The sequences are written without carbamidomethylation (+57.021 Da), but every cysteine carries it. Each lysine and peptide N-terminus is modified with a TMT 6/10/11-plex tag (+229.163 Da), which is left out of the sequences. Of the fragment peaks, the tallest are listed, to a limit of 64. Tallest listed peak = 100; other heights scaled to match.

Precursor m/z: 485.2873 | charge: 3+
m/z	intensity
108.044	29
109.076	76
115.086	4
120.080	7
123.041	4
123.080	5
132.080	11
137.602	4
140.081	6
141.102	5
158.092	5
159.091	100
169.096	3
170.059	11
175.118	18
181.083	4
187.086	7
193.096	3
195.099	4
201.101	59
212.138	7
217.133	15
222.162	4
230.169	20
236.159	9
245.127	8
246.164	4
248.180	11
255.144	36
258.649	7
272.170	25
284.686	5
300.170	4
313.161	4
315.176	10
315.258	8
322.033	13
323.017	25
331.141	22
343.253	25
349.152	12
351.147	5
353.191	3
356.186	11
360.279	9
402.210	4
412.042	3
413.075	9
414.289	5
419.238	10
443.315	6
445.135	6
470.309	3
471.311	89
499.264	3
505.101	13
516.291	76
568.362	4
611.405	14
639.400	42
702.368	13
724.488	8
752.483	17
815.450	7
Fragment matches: y1 175.118, y2 272.170, y3 419.238, y4 516.291, y4^2 258.649, y5 702.368, y6 815.450, b1 343.253, b2 471.311, b3 568.362, b4 639.400, b5 752.483, y1-NH3 158.092, y2-NH3 255.144, y3-NH3 402.210, y4-NH3 499.264, a1 315.258, a2 443.315, a4 611.405, a5 724.488, PA-CO internal 141.102, PA internal 169.096, PF-CO internal 217.133, PF internal 245.127, LW internal 300.170, imm(F) 120.080, imm(W) 159.091, cleaved tag 230.169
Rank 1: LQPALWPFPR, firm, 99%
PTMs: only the fixed ones | Calculated monoisotopic mass: 1452.8444 Da | Error: -3.0 ppm | Explained intensity: 58% | Observed mass: 1452.840 Da

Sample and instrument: Species: Mus musculus. Recorded for this sample: material: CD4+ T cell blasts; extract: streptavidin affinity purification; mixed: p110δ-AviTag vs control pull-down, unstimulated vs TCR-stimulated. The proteins had been digested by trypsin. The measurements used Q Exactive Plus as the mass spectrometer and HCD for fragmentation.